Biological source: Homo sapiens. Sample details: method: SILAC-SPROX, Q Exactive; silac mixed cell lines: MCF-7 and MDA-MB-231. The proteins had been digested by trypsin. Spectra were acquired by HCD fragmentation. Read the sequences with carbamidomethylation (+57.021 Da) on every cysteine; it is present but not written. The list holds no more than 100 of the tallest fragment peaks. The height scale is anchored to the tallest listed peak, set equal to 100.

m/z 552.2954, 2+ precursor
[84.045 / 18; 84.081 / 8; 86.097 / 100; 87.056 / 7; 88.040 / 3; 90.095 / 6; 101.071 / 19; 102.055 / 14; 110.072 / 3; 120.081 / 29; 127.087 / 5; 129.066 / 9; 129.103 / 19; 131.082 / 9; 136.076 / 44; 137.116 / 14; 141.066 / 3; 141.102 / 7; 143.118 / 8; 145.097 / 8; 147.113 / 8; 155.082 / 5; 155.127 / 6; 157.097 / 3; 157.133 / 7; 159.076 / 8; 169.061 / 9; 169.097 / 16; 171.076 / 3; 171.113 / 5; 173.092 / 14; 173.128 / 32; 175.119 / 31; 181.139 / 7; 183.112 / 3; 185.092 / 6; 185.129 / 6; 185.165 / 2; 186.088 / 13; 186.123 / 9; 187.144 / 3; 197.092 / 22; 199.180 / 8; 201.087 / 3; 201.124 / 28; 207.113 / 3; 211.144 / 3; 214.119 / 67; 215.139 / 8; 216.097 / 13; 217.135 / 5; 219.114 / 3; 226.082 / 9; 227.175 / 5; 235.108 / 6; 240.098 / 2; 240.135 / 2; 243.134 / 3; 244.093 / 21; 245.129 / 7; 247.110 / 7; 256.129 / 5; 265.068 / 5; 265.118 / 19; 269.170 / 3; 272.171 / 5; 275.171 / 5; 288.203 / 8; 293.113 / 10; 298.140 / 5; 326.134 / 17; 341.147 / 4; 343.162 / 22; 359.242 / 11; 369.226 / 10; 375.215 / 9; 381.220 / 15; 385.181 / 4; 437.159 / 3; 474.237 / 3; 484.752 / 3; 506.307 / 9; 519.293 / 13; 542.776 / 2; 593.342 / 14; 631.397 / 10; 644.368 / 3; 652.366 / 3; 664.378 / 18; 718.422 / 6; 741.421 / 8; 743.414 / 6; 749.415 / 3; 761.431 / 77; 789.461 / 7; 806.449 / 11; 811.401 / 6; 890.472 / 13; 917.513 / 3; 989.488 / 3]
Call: VNQ[+0.9840]PASFAIR
Certainty: 99%
PTMs: deamidation on Q3
Formula: C49H78N14O15
Precursor mass error: -0.8 ppm
Cleavages seen: 8 of 9
Protein: Filamin-B (FLNB, O75369)
Position in protein: 2302-2311
Species: Homo sapiens
Peaks accounted for: [(86.097, "imm. L/I"), (761.431, "y7"), (214.119, "b2"), (175.119, "y1"), (120.081, "imm. F"), (197.092, "b2-NH3"), (343.162, "b3"), (244.093, "int NQ[+0.9840]"), (664.378, "y6"), (326.134, "b3-NH3"), (169.097, "int PA"), (381.220, "y7++"), (593.342, "y5"), (890.472, "y8"), (216.097, "int NQ[+0.9840]-CO"), (359.242, "y3"), (186.123, "a2"), (131.082, "int AS-CO"), (506.307, "y4"), (159.076, "int AS"), (288.203, "y2"), (87.056, "imm. N"), (141.102, "int PA-CO"), (157.133, "int AI-CO"), (235.108, "int SF"), (185.129, "int AI"), (743.414, "y7-H2O"), (298.140, "int Q[+0.9840]PA"), (256.129, "int PAS"), (341.147, "int NQ[+0.9840]P"), (207.113, "int SF-CO"), (474.237, "int PASFA"), (219.114, "int FA"), (141.066, "int AS-H2O")]